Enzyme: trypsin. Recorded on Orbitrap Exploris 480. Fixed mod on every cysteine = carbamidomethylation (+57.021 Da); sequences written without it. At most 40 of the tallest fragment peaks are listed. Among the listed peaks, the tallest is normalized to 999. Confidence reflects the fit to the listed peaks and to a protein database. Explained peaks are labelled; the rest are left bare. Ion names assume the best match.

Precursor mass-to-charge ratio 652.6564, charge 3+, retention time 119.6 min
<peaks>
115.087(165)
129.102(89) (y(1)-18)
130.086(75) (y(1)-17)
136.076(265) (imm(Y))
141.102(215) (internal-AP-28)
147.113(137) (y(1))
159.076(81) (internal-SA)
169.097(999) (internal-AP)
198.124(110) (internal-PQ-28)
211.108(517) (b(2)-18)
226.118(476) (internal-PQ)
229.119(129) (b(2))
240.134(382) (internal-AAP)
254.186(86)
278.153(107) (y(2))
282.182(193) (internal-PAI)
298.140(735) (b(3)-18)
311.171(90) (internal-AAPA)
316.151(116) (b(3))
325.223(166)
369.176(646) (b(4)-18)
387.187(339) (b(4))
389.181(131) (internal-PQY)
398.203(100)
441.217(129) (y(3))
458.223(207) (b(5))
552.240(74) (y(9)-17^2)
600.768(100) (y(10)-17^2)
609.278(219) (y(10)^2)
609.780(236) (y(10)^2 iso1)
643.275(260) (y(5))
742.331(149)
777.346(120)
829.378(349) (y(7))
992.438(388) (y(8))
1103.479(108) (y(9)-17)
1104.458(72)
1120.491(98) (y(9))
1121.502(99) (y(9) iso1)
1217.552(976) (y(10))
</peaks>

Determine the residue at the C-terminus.
Lysine, written K.

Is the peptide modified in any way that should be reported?
Yes, list acetylation on the N-terminus.

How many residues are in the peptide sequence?
The peptide has 18 residues.

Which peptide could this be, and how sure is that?
(ac)-SVSAAPAIPQYSVSDYMK (prob. 90%)

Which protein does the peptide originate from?
Mitochondrial phosphate carrier protein (MIR1, P23641), residues 2 to 19.

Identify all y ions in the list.
y1, y2, y3, y5, y7, y8, y9 and y10.